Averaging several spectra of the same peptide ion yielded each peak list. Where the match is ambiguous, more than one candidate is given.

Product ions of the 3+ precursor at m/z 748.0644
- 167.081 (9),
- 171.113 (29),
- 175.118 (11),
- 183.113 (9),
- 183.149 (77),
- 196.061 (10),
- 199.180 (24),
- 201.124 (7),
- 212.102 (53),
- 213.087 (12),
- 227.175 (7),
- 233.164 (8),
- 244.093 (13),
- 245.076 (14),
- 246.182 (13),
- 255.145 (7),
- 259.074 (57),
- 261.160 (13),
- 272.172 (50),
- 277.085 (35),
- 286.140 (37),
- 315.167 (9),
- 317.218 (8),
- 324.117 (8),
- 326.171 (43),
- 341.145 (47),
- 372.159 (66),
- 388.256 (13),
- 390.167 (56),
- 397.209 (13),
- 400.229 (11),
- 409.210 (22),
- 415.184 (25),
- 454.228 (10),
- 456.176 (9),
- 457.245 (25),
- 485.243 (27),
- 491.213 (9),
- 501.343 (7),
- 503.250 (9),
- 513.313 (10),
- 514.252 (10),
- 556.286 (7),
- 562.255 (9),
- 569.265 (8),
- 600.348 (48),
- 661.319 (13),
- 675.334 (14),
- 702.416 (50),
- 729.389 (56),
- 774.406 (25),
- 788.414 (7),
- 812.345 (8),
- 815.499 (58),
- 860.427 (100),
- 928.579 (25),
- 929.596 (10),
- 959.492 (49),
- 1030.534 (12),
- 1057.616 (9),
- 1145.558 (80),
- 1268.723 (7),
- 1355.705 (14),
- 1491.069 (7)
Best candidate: VADEVFILPLN[+0.9840]AVMESLQPR (0.99)
Elemental formula: C101H164N24O31S
Bonds covered: 17 of 19
From protein: Chemotaxis protein CheA (cheA, P07363)
Species: Escherichia coli
Residues the ladder does not order: V1-A2, P9-L10
Matched peaks: y7 860.427, y10 1145.558, y6 729.389, y2 272.172, y8 959.492, y5 600.348, int(PLN[+0.9840]) 326.171, b3 286.140, b2 171.113, b4 415.184, b7 774.406, y12 1355.705, b6 661.319, int(PLN[+0.9840]A) 397.209, y9 1030.534, y1 175.118, y3 400.229, b5 514.252, y4 513.313, int(DEVF) 491.213, y2-NH3 255.145

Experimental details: The sample was taken from Escherichia coli. Tandem mass spectra were obtained by HCD.